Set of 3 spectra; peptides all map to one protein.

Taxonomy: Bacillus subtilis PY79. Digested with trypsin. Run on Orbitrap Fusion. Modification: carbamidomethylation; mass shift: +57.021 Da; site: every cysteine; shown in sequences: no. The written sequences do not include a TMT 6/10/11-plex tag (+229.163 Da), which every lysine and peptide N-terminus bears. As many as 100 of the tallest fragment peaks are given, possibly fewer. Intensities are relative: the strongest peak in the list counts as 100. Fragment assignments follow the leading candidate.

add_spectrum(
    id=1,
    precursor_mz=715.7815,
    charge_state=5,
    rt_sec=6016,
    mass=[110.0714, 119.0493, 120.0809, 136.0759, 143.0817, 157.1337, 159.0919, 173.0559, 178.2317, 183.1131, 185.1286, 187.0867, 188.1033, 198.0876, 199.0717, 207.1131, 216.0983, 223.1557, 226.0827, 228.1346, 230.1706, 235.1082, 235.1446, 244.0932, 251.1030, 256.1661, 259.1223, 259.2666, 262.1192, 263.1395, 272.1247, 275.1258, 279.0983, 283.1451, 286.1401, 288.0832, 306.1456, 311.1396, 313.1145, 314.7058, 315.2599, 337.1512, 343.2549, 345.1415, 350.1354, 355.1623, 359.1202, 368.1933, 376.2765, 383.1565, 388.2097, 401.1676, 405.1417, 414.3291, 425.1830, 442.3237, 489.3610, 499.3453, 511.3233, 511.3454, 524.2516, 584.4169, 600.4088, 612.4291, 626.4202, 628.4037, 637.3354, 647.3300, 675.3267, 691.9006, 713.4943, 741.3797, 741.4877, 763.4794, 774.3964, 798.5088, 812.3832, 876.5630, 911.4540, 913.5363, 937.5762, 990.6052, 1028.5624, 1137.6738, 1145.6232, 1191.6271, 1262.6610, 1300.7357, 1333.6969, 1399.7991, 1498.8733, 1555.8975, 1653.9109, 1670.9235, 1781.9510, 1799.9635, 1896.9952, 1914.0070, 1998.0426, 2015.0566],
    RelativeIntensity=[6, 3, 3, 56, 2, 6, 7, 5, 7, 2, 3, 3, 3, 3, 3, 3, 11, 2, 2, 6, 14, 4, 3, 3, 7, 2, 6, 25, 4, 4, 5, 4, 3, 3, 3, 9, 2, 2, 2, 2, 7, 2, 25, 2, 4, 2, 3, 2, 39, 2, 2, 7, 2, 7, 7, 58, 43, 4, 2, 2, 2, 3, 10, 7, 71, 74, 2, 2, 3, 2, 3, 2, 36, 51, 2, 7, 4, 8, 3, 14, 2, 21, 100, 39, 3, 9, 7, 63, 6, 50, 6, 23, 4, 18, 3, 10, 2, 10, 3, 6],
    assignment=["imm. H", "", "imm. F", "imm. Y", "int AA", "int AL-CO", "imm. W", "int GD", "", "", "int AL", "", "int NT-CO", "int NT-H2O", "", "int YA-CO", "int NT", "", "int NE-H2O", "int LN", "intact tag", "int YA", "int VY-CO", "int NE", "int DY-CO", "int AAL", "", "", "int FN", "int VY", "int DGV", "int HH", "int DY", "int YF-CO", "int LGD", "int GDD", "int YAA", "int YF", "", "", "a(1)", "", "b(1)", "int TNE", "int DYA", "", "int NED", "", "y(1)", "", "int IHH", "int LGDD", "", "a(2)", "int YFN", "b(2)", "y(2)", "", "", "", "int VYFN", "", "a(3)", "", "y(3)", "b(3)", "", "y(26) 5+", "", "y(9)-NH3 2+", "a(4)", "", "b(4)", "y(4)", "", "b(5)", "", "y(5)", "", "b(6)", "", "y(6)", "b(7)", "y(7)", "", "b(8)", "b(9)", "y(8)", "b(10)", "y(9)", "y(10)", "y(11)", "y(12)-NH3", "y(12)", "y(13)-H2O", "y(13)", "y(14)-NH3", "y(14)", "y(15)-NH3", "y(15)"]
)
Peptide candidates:
#1 LVWLGDDYAALNTNEDGVVYFNIHHIK, probability 99%

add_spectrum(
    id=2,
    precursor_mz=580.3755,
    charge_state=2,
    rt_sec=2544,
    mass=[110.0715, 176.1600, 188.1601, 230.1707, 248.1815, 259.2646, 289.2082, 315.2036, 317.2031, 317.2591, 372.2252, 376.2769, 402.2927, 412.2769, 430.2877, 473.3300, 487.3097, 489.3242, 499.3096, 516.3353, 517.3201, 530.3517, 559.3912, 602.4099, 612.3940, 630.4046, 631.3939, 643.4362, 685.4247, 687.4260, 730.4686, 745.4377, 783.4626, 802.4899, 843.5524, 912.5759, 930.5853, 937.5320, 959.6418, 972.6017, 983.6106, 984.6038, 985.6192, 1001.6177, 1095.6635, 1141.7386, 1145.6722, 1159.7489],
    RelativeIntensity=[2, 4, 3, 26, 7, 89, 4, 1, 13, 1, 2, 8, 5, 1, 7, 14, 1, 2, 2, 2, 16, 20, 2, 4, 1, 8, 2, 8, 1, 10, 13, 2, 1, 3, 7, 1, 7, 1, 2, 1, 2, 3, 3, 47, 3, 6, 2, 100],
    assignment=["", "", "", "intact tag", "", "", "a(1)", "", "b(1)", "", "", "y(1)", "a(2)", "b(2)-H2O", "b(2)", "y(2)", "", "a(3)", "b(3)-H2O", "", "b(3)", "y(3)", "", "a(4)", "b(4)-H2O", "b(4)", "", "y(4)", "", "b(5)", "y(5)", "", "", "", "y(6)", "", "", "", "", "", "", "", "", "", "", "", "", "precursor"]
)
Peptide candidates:
#1 SISLGPK, probability 95%

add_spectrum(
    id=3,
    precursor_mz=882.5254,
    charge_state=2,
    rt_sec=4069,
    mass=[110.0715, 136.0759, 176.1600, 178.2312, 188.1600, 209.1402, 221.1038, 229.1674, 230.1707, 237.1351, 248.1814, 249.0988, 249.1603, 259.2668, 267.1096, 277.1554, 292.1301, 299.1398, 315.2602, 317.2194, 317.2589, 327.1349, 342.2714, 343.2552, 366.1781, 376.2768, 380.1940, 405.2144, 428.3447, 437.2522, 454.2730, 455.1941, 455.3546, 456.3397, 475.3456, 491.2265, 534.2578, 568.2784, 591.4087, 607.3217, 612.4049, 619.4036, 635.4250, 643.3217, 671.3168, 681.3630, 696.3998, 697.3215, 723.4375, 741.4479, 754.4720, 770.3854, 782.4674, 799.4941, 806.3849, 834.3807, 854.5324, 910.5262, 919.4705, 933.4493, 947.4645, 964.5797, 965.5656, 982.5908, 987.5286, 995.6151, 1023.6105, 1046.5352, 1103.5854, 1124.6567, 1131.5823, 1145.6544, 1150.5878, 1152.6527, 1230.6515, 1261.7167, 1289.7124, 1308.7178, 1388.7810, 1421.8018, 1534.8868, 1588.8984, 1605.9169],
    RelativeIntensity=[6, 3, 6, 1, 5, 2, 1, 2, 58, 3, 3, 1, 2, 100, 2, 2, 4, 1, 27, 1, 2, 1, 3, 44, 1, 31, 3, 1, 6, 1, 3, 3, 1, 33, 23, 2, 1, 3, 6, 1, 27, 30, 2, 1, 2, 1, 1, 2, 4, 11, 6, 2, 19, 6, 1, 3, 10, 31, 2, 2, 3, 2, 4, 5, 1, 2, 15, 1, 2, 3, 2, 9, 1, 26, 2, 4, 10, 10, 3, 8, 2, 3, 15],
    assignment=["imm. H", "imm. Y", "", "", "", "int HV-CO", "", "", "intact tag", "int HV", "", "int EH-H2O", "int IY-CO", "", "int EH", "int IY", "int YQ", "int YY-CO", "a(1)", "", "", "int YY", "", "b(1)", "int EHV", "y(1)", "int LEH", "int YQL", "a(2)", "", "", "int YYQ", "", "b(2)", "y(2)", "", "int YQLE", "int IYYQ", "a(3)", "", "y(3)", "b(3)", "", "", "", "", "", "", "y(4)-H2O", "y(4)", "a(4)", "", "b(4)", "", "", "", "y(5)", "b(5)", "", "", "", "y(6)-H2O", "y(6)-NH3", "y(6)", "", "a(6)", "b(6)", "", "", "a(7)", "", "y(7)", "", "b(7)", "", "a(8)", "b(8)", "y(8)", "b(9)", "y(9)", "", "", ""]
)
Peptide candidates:
#1 IIYYQLEHVK, probability 99%

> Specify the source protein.
Spore coat protein B (cotB, P07789).

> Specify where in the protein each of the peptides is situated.
IIYYQLEHVK (58-67), LVWLGDDYAALNTNEDGVVYFNIHHIK (117-143), SISLGPK (220-226).

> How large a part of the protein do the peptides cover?
44 out of 380 residues (12%).